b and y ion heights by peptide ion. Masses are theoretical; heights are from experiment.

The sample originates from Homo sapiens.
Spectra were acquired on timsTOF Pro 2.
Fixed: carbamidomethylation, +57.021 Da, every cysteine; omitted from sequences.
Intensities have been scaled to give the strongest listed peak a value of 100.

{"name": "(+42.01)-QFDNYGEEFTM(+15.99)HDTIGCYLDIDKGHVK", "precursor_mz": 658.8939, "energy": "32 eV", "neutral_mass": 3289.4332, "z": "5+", "peakList": [[246.181, 23, "y2"], [383.240, 42, "y3"], [398.737, 40, "y7 2+"], [440.262, 30, "y4"], [512.793, 34, "y9 2+"], [568.357, 23, "y5"], [594.325, 82, "y10 2+"], [674.340, 38, "y11 2+"], [683.383, 30, "y6"], [702.851, 61, "y12 2+"], [710.278, 16, "b5"], [796.468, 29, "y7"], [867.430, 28, "y15 2+"], [911.495, 100, "y8"], [935.959, 48, "y16 2+"], [1024.579, 13, "y9"], [1187.642, 13, "y10"]]}

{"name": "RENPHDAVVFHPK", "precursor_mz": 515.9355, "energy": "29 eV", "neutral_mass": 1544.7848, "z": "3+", "peakList": [[244.166, 41, "y2"], [286.151, 41, "b2"], [317.656, 29, "b5 2+"], [375.170, 40, "b6 2+"], [381.224, 38, "y3"], [400.194, 90, "b3"], [410.688, 100, "b7 2+"], [456.751, 37, "y8 2+"], [460.223, 63, "b8 2+"], [497.247, 35, "b4"], [509.757, 67, "b9 2+"], [528.293, 37, "y4"], [583.291, 36, "b10 2+"], [627.361, 42, "y5"], [634.306, 38, "b5"], [651.821, 46, "b11 2+"], [700.347, 23, "b12 2+"], [726.430, 44, "y6"], [749.333, 41, "b6"], [797.467, 58, "y7"], [820.370, 28, "b7"], [912.494, 55, "y8"], [919.438, 9, "b8"], [1018.506, 16, "b9"], [1049.553, 23, "y9"], [1146.605, 25, "y10"], [1165.575, 15, "b10"]]}

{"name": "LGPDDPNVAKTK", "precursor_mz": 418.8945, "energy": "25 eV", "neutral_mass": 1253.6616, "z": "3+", "peakList": [[248.160, 61, "y2"], [376.255, 89, "y3"], [379.232, 91, "y7 2+"], [447.293, 65, "y4"], [494.259, 81, "y9 2+"], [498.219, 8, "b5"], [542.785, 100, "y10 2+"], [546.361, 91, "y5"], [571.296, 95, "y11 2+"], [595.272, 89, "b6"], [660.404, 31, "y6"], [709.315, 47, "b7"], [757.457, 67, "y7"], [872.484, 63, "y8"], [987.511, 91, "y9"]]}

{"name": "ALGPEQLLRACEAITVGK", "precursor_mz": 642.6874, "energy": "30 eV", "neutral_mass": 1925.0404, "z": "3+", "peakList": [[489.790, 50, "b9 2+"], [552.795, 26, "y10 2+"], [588.372, 21, "y6"], [609.337, 31, "y11 2+"], [665.879, 45, "y12 2+"], [669.845, 65, "b12 2+"], [717.414, 30, "y7"], [729.909, 47, "y13 2+"], [794.430, 38, "y14 2+"], [842.956, 40, "y15 2+"], [871.467, 100, "y16 2+"], [877.445, 36, "y8"]]}

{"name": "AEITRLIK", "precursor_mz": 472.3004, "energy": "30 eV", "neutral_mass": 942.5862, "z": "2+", "peakList": [[260.197, 31, "y2"], [314.171, 6, "b3"], [373.281, 23, "y3"], [529.382, 28, "y4"], [571.320, 65, "b5"], [630.430, 53, "y5"], [684.404, 59, "b6"], [743.514, 100, "y6"], [797.488, 59, "b7"], [872.556, 57, "y7"]]}

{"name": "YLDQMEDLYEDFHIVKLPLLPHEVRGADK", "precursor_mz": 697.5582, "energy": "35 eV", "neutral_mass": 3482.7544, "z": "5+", "peakList": [[456.238, 34, "y8 2+"], [504.765, 59, "y9 2+"], [520.240, 55, "b4"], [546.299, 46, "y5"], [561.307, 67, "y10 2+"], [617.849, 63, "y11 2+"], [645.368, 58, "y6"], [651.281, 45, "b5"], [666.375, 36, "y12 2+"], [722.917, 54, "y13 2+"], [774.410, 100, "y7"], [836.499, 41, "y15 2+"], [893.041, 60, "y16 2+"], [895.350, 31, "b7"], [906.893, 58, "b14 2+"], [911.469, 27, "y8"], [961.570, 64, "y17 2+"], [1008.434, 46, "b8"], [1008.522, 45, "y9"], [1020.475, 65, "b16 2+"], [1035.105, 50, "y18 2+"], [1121.606, 36, "y10"], [1234.690, 20, "y11"], [1238.671, 40, "y21 2+"], [1331.743, 52, "y12"], [1352.726, 24, "y23 2+"]]}

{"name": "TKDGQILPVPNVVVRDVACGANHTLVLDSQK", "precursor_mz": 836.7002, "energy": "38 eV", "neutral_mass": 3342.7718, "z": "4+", "peakList": [[230.150, 100, "b2"], [275.171, 39, "y2"], [345.177, 59, "b3"], [362.203, 65, "y3"], [402.198, 64, "b4"], [520.790, 42, "y9 2+"], [530.257, 38, "b5"], [577.812, 60, "y10 2+"], [582.325, 64, "b11 2+"], [643.341, 27, "b6"], [689.383, 65, "y6"], [756.425, 51, "b7"], [757.375, 28, "y14 2+"], [802.467, 71, "y7"], [903.515, 75, "y8"], [952.546, 75, "b9"], [1031.559, 65, "b19 2+"], [1040.573, 71, "y9"], [1049.599, 38, "b10"], [1148.097, 52, "y21 2+"], [1154.616, 51, "y10"], [1282.675, 45, "y12"], [1294.684, 59, "y24 2+"]]}

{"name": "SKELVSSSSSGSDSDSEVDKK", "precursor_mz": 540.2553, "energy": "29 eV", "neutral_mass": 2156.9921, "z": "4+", "peakList": [[345.177, 54, "b3"], [390.235, 68, "y3"], [410.706, 84, "y7 2+"], [454.222, 68, "y8 2+"], [458.261, 58, "b4"], [489.303, 70, "y4"], [511.735, 56, "y9 2+"], [555.251, 76, "y10 2+"], [557.329, 43, "b5"], [583.762, 99, "y11 2+"], [627.278, 61, "y12 2+"], [644.361, 69, "b6"], [670.794, 97, "y13 2+"], [705.378, 26, "y6"], [714.310, 90, "y14 2+"], [757.826, 100, "y15 2+"], [801.342, 78, "y16 2+"], [818.425, 32, "b8"], [820.405, 63, "y7"], [835.355, 25, "b17 2+"], [907.437, 39, "y8"], [1022.464, 39, "y9"], [1166.517, 49, "y11"]]}

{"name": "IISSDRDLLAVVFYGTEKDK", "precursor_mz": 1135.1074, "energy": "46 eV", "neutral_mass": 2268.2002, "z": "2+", "peakList": [[390.235, 81, "y3"], [620.325, 100, "y5"], [840.410, 59, "y7"], [987.478, 25, "y8"], [1282.737, 37, "b12"]]}